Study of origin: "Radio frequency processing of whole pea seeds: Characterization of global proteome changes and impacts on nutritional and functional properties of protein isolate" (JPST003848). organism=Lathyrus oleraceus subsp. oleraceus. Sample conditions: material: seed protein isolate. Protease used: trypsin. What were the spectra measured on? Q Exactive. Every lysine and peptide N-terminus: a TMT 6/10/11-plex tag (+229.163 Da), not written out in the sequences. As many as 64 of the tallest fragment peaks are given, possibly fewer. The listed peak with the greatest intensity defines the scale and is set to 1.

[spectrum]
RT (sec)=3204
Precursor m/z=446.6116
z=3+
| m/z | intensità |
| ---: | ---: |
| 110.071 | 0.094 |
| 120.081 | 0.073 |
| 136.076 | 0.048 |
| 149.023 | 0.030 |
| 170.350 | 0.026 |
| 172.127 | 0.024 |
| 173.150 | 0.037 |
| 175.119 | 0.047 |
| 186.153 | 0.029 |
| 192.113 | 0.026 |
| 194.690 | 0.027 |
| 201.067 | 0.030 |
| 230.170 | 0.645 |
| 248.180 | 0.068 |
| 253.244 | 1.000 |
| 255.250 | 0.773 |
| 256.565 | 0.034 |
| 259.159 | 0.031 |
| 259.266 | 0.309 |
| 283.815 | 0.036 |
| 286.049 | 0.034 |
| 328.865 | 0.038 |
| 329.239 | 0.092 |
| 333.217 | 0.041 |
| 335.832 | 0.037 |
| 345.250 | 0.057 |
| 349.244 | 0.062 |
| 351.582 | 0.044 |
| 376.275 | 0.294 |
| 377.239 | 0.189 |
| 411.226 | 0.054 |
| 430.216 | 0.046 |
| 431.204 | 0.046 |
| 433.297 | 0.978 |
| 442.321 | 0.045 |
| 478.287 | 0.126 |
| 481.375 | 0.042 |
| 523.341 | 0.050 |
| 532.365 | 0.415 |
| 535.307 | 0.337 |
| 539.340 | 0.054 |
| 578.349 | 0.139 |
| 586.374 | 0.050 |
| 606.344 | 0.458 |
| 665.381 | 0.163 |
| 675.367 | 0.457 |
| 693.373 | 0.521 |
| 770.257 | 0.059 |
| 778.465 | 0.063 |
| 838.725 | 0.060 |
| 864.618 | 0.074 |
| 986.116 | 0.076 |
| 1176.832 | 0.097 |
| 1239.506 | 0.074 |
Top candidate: FTGASLVGK
Estimated confidence: high
Calculated monoisotopic mass: 1336.8120 Da
Bonds covered: 8 of 8
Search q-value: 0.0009
Protein: isoleucine--tRNA ligase (KIW84_073892, A0A9D4VQP5)
Position in protein: 313-321
Species: Pisum sativum
Neutral mass: 1336.813 Da
Stretches of unproven order: none
Peak labels:
- 120.081: imm(F)
- 230.170: whole tag
- 349.244: a1
- 376.275: y1
- 377.239: b1
- 433.297: y2
- 478.287: b2
- 532.365: y3
- 535.307: b3
- 578.349: a4
- 606.344: b4
- 665.381: a5
- 675.367: b5-18
- 693.373: b5